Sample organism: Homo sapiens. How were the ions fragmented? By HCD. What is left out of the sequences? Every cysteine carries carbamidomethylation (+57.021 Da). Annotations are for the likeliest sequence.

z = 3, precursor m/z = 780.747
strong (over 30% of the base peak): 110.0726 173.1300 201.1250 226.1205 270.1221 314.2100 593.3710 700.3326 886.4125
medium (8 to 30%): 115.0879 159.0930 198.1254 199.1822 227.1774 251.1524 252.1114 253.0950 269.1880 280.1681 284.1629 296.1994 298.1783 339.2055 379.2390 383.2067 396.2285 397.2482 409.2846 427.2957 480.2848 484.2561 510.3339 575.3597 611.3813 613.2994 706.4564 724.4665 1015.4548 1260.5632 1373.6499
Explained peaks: y(2) +HN = 270.1221; y(3) +L = 383.2067; y(4) +T = 484.2561; y(5) +E = 613.2994; y(6) +S = 700.3326; y(7) +W = 886.4125; y(8) +E = 1015.4548; y(11) +GST = 1260.5632; y(12) +I = 1373.6499; b(2) +SL = 201.1250; b(3) +L = 314.2100; b(4) +L = 427.2957; y(2)-H2O = 252.1114; y(2)-NH3 = 253.0950; b(3)-H2O = 296.1994; b(4)-H2O = 409.2846; b(5)-H2O = 510.3339; b(6)-H2O = 611.3813; b(7)-H2O = 724.4665; a(2) = 173.1300; int. PQ-CO = 198.1254; int. LL-CO = 199.1822; int. PQ = 226.1205; int. LL = 227.1774; int. LH = 251.1524; int. IPQ = 339.2055; int. PQIG = 396.2285; imm H = 110.0726; imm W = 159.0930
Best match: SLLLTTIPQIGSTEWSETLHN
How sure: very strong
PTMs: none | Molecular formula: C104H166N26O35 | Explained intensity: 82% | Bonds covered: 12 of 20 | From protein: S-methyl-5'-thioadenosine phosphorylase (MTAP, Q13126) | Taxon: Homo sapiens | Observed mass: 2339.219 Da